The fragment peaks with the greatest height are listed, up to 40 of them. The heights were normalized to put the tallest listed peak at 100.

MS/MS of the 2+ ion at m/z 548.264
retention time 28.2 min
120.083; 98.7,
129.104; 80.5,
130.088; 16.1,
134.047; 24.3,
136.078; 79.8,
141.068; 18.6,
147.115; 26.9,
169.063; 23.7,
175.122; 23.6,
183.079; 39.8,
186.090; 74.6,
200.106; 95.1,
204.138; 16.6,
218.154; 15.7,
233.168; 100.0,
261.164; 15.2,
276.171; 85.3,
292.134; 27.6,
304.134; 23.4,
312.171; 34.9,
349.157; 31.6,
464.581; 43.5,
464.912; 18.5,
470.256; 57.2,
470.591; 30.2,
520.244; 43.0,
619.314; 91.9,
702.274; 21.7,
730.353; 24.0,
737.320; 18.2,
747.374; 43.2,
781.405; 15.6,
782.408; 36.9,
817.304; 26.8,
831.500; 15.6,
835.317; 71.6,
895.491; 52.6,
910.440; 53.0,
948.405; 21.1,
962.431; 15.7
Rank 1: ANYQVEN[+0.9840]TR - 0.99
Mods: deamidation on N7
Elemental formula: C45H70N14O18
Matched intensity: 35%
Backbone bonds with an ion: 6 of 8
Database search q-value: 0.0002
Neutral mass: 1094.513 Da
Ions assigned:
120.083; 98.7 "unassigned",
129.104; 80.5 "unassigned",
130.088; 16.1 "unassigned",
134.047; 24.3 "unassigned",
136.078; 79.8 "imm. Y",
141.068; 18.6 "unassigned",
147.115; 26.9 "unassigned",
169.063; 23.7 "b2-NH3",
175.122; 23.6 "y1",
183.079; 39.8 "unassigned",
186.090; 74.6 "b2",
200.106; 95.1 "unassigned",
204.138; 16.6 "unassigned",
218.154; 15.7 "unassigned",
233.168; 100.0 "unassigned",
261.164; 15.2 "unassigned",
276.171; 85.3 "y2",
292.134; 27.6 "unassigned",
304.134; 23.4 "unassigned",
312.171; 34.9 "unassigned",
349.157; 31.6 "b3",
464.581; 43.5 "unassigned",
464.912; 18.5 "unassigned",
470.256; 57.2 "unassigned",
470.591; 30.2 "unassigned",
520.244; 43.0 "y4",
619.314; 91.9 "y5",
702.274; 21.7 "unassigned",
730.353; 24.0 "y6-NH3",
737.320; 18.2 "unassigned",
747.374; 43.2 "y6",
781.405; 15.6 "unassigned",
782.408; 36.9 "unassigned",
817.304; 26.8 "unassigned",
831.500; 15.6 "unassigned",
835.317; 71.6 "unassigned",
895.491; 52.6 "unassigned",
910.440; 53.0 "y7",
948.405; 21.1 "unassigned",
962.431; 15.7 "unassigned"

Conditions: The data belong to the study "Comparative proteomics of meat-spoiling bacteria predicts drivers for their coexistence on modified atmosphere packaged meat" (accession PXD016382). The sample: material: bacterial cells; medium: meat simulation medium; time: exponential growth phase. The peptides come from proteins digested with trypsin. The peptide ions were fragmented by HCD; the mass spectrometer was Q Exactive HF-X.